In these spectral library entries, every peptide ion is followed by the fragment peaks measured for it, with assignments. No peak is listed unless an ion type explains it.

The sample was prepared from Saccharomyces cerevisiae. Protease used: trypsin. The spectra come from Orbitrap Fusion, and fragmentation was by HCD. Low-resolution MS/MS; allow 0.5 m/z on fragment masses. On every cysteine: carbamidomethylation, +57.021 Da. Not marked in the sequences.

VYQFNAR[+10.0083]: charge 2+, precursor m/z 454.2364
(120.07, 14) imm. F
(136.05, 97) imm. Y
(185.09, 14) y1
(235.10, 75) a2
(263.10, 13) b2
(353.13, 6) y3-NH3
(370.17, 10) y3
(373.15, 4) b3-H2O
(499.25, 4) y4-H2O
(517.24, 54) y4
(518.24, 17) y4 isotope
(627.33, 10) y5-H2O
(628.27, 20) y5-NH3
(629.28, 6) y5-NH3 isotope
(645.33, 100) y5
(646.29, 36) y5 isotope
(808.36, 30) y6
(809.34, 16) y6 isotope
Confidence: confident, 99%

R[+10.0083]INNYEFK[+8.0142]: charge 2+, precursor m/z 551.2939
(120.02, 54) imm. F
(136.02, 33) imm. Y
(137.04, 70) y1-H2O
(155.01, 51) y1
(302.18, 76) y2
(490.26, 9) b4-H2O
(508.28, 27) b4
(542.08, 20) parent-H2O^2+
(643.29, 14) a5
(671.30, 23) b5
(772.36, 26) a6
(800.35, 100) b6
(801.39, 58) b6 isotope
(919.47, 15) a7
(947.40, 29) b7
(948.44, 20) b7 isotope
Confidence: confident, 99%

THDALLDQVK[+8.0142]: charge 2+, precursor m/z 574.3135
(137.03, 26) y1-H2O
(155.04, 21) y1
(222.03, 19) b2-NH3
(239.07, 100) b2
(354.07, 24) b3
(382.22, 18) y3
(425.11, 20) b4
(497.23, 16) y4
(523.92, 78) y9^2+
(538.23, 20) b5
(565.45, 19) parent-H2O^2+
(610.34, 33) y5
(611.29, 17) y5 isotope
(723.44, 17) y6
(794.47, 23) y7
(909.49, 80) y8
(910.45, 39) y8 isotope
Confidence: confident, 99%

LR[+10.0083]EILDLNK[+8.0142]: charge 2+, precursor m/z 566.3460
(137.12, 100) y1-H2O
(154.99, 41) y1
(252.08, 20) y2-NH3 or a2
(269.06, 33) y2
(382.25, 39) y3
(557.68, 58) parent-H2O^2+
(750.42, 100) b6
(751.40, 46) b6 isotope
(834.43, 29) y7-H2O
(863.48, 36) b7
(864.46, 24) b7 isotope
(977.57, 26) b8
Confidence: confident, 99%